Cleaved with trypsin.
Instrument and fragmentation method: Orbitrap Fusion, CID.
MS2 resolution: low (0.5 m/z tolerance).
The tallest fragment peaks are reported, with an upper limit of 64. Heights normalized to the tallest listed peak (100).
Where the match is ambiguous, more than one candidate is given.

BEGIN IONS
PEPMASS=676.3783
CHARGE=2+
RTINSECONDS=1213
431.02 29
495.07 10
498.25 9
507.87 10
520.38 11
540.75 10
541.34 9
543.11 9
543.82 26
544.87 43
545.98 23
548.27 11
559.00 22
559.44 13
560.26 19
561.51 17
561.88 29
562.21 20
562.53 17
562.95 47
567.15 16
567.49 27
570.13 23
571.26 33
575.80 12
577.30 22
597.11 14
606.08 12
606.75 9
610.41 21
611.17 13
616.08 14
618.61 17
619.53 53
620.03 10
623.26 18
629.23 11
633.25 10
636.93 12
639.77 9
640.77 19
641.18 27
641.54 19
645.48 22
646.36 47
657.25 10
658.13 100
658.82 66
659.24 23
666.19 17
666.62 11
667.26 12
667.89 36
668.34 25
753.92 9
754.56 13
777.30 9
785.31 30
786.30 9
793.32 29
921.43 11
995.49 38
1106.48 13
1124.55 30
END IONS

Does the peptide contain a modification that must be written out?
Negative.

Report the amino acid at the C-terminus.
Arginine, R.

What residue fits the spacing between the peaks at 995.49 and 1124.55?
The gap comes to 129.06. The residue that fits is glutamate (E), residue mass 129.04.

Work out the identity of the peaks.
y3 = 431.02; y8^2 = 498.25; y9^2 = 562.95; b5 = 567.15; y10^2 = 640.77; b6-18 = 646.36; y6 = 785.31; y6 iso1 = 786.30; b7 = 793.32; b8 = 921.43; y8 = 995.49; y9-18 = 1106.48; y9 = 1124.55

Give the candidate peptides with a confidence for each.
* AREPIPEKQQR - fairly high

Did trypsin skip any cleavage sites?
2, located after R2 and K8.

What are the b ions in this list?
b5, b7 and b8.

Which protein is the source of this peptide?
WAS/WASL-interacting family protein (At1g55160, F4HYQ1), residues 160 to 170; the same sequence is also encoded elsewhere (other genes: 1).

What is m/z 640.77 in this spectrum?
The peak at m/z 640.77 is the ion y10^2, which here means the last 10 residues (REPIPEKQQR), charge 2+.